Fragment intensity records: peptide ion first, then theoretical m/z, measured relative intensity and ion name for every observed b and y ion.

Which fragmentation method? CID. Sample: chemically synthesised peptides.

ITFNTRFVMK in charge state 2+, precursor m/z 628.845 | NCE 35
BEGIN PEAKS
979.536|100% <b8>
572.303|96% <y9(2+)>
521.779|85% <y8(2+)>
1110.576|84% <b9>
1042.550|47% <y8>
278.153|33% <y2>
895.482|26% <y7>
733.399|17% <b6>
880.468|16% <b7>
781.439|15% <y6>
476.250|14% <b4>
524.290|13% <y4>
680.391|11% <y5>
440.737|10% <b7(2+)>
215.139|10% <b2>
577.298|9% <b5>
490.272|8% <b8(2+)>
377.222|7% <y3>
555.792|7% <b9(2+)>
448.245|6% <y7(2+)>
1143.598|6% <y9>
367.203|3% <b6(2+)>
391.223|3% <y6(2+)>
362.207|1% <b3>
END PEAKS

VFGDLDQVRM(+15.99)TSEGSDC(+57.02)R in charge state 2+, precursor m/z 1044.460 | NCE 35
BEGIN PEAKS
835.367|100% <y14(2+)>
1753.770|97% <b16>
335.150|95% <y2>
721.312|92% <y12(2+)>
594.230|28% <y5>
1494.689|22% <b13>
994.925|17% <y17(2+)>
874.430|10% <b8>
810.305|9% <y7>
1030.532|9% <b9>
921.391|9% <y16(2+)>
911.352|8% <y8>
778.825|7% <y13(2+)>
1177.567|7% <b10>
647.304|7% <b6>
819.875|5% <b15(2+)>
775.362|5% <b7>
1214.489|5% <y10>
683.327|4% <b12(2+)>
1913.800|4% <b17>
1278.615|4% <b11>
957.404|3% <b17(2+)>
657.282|3% <y11(2+)>
1058.388|3% <y9>
723.273|3% <y6>
537.209|3% <y4>
1441.616|2% <y12>
589.287|2% <b10(2+)>
1638.743|2% <b15>
1556.643|1% <y13>
450.177|1% <y3>
529.698|1% <y9(2+)>
532.277|1% <b5>
1365.647|1% <b12>
1551.711|1% <b14>
1669.727|1% <y14>
419.193|1% <b4>
END PEAKS

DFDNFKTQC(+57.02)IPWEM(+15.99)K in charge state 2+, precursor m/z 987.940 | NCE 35
BEGIN PEAKS
706.323|100% <y5>
1269.557|55% <b10>
930.426|45% <y14(2+)>
1208.544|28% <y9>
979.438|23% <y7>
799.379|17% <y12(2+)>
639.241|16% <b5>
767.336|11% <b6>
1336.639|11% <y10>
1681.732|10% <b13>
856.892|10% <y13(2+)>
868.384|9% <b7>
819.407|9% <y6>
1107.496|7% <y8>
1156.473|6% <b9>
1552.689|5% <b12>
609.270|4% <y4>
668.823|4% <y10(2+)>
996.442|4% <b8>
914.887|3% <b14(2+)>
492.173|3% <b4>
294.148|3% <y2>
423.191|2% <y3>
1483.707|2% <y11>
1366.610|2% <b11>
742.357|2% <y11(2+)>
841.369|2% <b13(2+)>
1828.767|1% <b14>
378.130|1% <b3>
635.282|1% <b10(2+)>
776.848|1% <b12(2+)>
1712.777|1% <y13>
683.808|1% <b11(2+)>
1597.750|1% <y12>
490.222|1% <y7(2+)>
554.252|1% <y8(2+)>
END PEAKS

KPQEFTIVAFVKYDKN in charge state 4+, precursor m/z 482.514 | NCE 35
BEGIN PEAKS
542.295|100% <y9(2+)>
598.837|44% <y10(2+)>
598.998|44% <b15(3+)>
492.761|36% <y8(2+)>
463.603|29% <b12(3+)>
366.190|24% <b6(2+)>
361.866|23% <y9(3+)>
457.243|21% <y7(2+)>
649.361|20% <y11(2+)>
422.732|17% <b7(2+)>
731.372|17% <b6>
433.243|14% <y11(3+)>
630.325|7% <b5>
844.456|7% <b7>
472.266|7% <b8(2+)>
539.246|6% <y4>
507.785|5% <b9(2+)>
567.966|5% <y14(3+)>
383.708|4% <y6(2+)>
556.299|4% <b14(3+)>
315.666|4% <b5(2+)>
226.155|4% <b2>
328.843|3% <y8(3+)>
334.174|3% <y5(2+)>
354.214|2% <b3>
667.341|2% <y5>
722.895|2% <y12(2+)>
581.319|2% <b10(2+)>
270.127|2% <y4(2+)>
376.183|1% <y3>
242.132|1% <b4(2+)>
261.156|1% <y2>
766.409|1% <y6>
694.900|1% <b12(2+)>
517.957|1% <b13(3+)>
851.446|1% <y14(2+)>
943.525|1% <b8>
913.478|1% <y7>
256.141|1% <y6(3+)>
483.256|1% <b4>
305.164|1% <y7(3+)>
482.266|1% <y12(3+)>
223.118|1% <y5(3+)>
776.432|1% <b13(2+)>
984.515|1% <y8>
1196.667|1% <y10>
1014.562|1% <b9>
END PEAKS

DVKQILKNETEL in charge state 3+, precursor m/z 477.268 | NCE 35
BEGIN PEAKS
649.851|100% <b11(2+)>
585.330|17% <b10(2+)>
349.216|4% <b6(2+)>
584.340|3% <b5>
733.373|3% <y6>
608.351|3% <y10(2+)>
697.424|2% <b6>
534.806|2% <b9(2+)>
261.145|2% <y2>
423.732|2% <y7(2+)>
413.263|1% <b7(2+)>
362.192|1% <y3>
215.103|1% <b2>
605.278|1% <y5>
292.674|1% <b5(2+)>
343.198|1% <b3>
367.190|1% <y6(2+)>
846.457|1% <y7>
657.885|1% <y11(2+)>
825.519|1% <b7>
480.274|1% <y8(2+)>
471.256|1% <b4>
236.132|1% <b4(2+)>
172.102|1% <b3(2+)>
491.235|1% <y4>
939.562|1% <b8>
959.541|1% <y8>
1068.605|1% <b9>
END PEAKS

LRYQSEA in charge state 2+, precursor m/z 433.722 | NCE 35
BEGIN PEAKS
389.198|100% <b6(2+)>
561.314|28% <b4>
777.389|24% <b6>
648.346|15% <b5>
270.192|11% <b2>
597.251|11% <y5>
306.130|10% <y3>
324.677|5% <b5(2+)>
219.098|3% <y2>
281.161|1% <b4(2+)>
753.353|1% <y6>
377.180|1% <y6(2+)>
434.188|1% <y4>
433.256|1% <b3>
END PEAKS

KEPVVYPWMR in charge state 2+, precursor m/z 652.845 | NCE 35
BEGIN PEAKS
1047.544|100% <y8>
524.276|70% <y8(2+)>
589.292|49% <y4>
752.355|43% <y5>
851.423|28% <y6>
1176.587|17% <y9>
407.229|11% <b7(2+)>
553.334|10% <b5>
950.492|9% <y7>
258.145|8% <b2>
588.797|8% <y9(2+)>
716.398|4% <b6>
454.266|4% <b4>
1130.570|3% <b9>
426.215|2% <y6(2+)>
475.749|2% <y7(2+)>
500.269|2% <b8(2+)>
355.198|1% <b3>
492.239|1% <y3>
565.789|1% <b9(2+)>
306.159|1% <y2>
813.451|1% <b7>
999.530|1% <b8>
277.171|1% <b5(2+)>
END PEAKS

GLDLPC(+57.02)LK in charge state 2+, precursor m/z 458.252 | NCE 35
BEGIN PEAKS
745.391|100% <y6>
517.280|98% <y4>
399.224|50% <b4>
286.140|25% <b3>
171.113|22% <b2>
630.364|22% <y5>
769.391|9% <b7>
373.199|3% <y6(2+)>
147.113|3% <y1>
656.307|1% <b6>
420.228|1% <y3>
260.197|1% <y2>
496.277|1% <b5>
429.741|1% <y7(2+)>
315.686|1% <y5(2+)>
259.144|1% <y4(2+)>
END PEAKS

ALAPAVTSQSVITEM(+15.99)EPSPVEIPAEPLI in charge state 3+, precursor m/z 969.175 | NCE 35
BEGIN PEAKS
639.371|100% <y6>
1077.619|45% <y10>
1138.647|41% <b12>
1025.563|31% <b11>
881.498|29% <y8>
624.372|24% <b7>
1239.694|22% <b13>
1261.704|21% <y12>
839.462|21% <b9>
342.239|18% <y3>
1644.815|17% <b16>
752.455|15% <y7>
1368.737|12% <b14>
926.494|12% <b10>
523.324|11% <b6>
1515.772|11% <b15>
711.404|8% <b8>
471.281|6% <y4>
1828.900|6% <b18>
1767.872|4% <y16>
424.255|3% <b5>
1390.746|3% <y13>
1164.651|3% <y11>
1666.824|1% <y15>
END PEAKS

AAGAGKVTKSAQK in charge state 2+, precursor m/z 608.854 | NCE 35
BEGIN PEAKS
537.817|100% <y11(2+)>
761.452|91% <y7>
555.325|75% <b7>
662.383|59% <y6>
535.801|48% <b12(2+)>
946.568|48% <y9>
942.537|43% <b11>
433.241|42% <y4>
473.788|41% <y9(2+)>
1070.595|37% <b12>
509.306|34% <y10(2+)>
573.336|30% <y12(2+)>
561.336|30% <y5>
456.257|28% <b6>
784.468|28% <b9>
656.373|26% <b8>
889.547|23% <y8>
871.500|19% <b10>
328.162|16% <b5>
346.208|13% <y3>
271.140|11% <b4>
275.171|11% <y2>
1074.627|11% <y11>
200.103|11% <b3>
445.277|9% <y8(2+)>
1017.605|6% <y10>
436.253|4% <b10(2+)>
381.229|2% <y7(2+)>
278.166|1% <b7(2+)>
END PEAKS

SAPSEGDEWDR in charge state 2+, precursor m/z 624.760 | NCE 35
BEGIN PEAKS
545.725|100% <y9(2+)>
777.316|4% <y6>
1090.444|3% <y9>
581.244|2% <y10(2+)>
1074.401|1% <b10>
605.268|1% <y4>
906.359|1% <y7>
472.204|1% <b5>
497.199|1% <y8(2+)>
993.391|1% <y8>
720.295|1% <y5>
476.225|1% <y3>
773.295|1% <b8>
290.146|1% <y2>
959.374|1% <b9>
529.225|1% <b6>
644.252|1% <b7>
343.161|1% <b4>
389.162|1% <y6(2+)>
256.129|1% <b3>
175.119|1% <y1>
1161.481|1% <y10>
END PEAKS

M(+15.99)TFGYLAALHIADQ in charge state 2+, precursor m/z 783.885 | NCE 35
BEGIN PEAKS
767.405|100% <y7>
710.850|100% <b13(2+)>
838.442|99% <y8>
1305.666|80% <b12>
583.283|78% <y5>
951.526|76% <y9>
696.367|67% <y6>
1171.611|55% <y11>
1420.693|46% <b13>
729.328|42% <b6>
984.486|38% <b9>
653.337|34% <b12(2+)>
1234.629|33% <b11>
262.103|27% <y2>
1318.679|27% <y12>
616.244|25% <b5>
1121.545|24% <b10>
617.818|23% <b11(2+)>
871.402|20% <b8>
1114.589|19% <y10>
800.365|17% <b7>
1419.727|14% <y13>
446.225|14% <y4>
453.180|12% <b4>
249.090|12% <b2>
396.159|11% <b3>
333.140|9% <y3>
561.276|8% <b10(2+)>
659.843|8% <y12(2+)>
586.309|5% <y11(2+)>
476.267|3% <y9(2+)>
END PEAKS